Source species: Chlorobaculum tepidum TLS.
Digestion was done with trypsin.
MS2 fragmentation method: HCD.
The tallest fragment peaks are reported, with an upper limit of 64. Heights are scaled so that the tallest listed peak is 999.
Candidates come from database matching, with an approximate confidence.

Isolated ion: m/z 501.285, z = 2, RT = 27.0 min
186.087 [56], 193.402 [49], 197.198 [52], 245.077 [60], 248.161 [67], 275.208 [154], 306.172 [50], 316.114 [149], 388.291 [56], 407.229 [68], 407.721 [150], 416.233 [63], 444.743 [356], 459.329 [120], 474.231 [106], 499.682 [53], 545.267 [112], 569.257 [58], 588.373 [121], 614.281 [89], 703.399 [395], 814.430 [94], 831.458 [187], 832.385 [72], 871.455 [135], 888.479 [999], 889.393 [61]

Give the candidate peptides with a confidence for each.
IGQDEAIKK, 0.99

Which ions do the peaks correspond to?
186.087: GQ internal
245.077: DE internal
275.208: y2
316.114: DEA internal
388.291: y3
407.229: y7-H2O++
407.721: y7-NH3++
416.233: y7++
444.743: y8++
459.329: y4
588.373: y5
614.281: b6
703.399: y6
814.430: y7-NH3
831.458: y7
871.455: y8-NH3
888.479: y8

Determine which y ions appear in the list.
y2, y3, y4, y5, y6, y7 and y8.

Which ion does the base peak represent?
m/z 888.479 is assigned as y8, that is, the last 8 residues (GQDEAIKK), charge 1+.

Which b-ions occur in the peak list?
b6.

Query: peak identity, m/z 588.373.
The peak at m/z 588.373 is the ion y5, which here means the last 5 residues (EAIKK), charge 1+.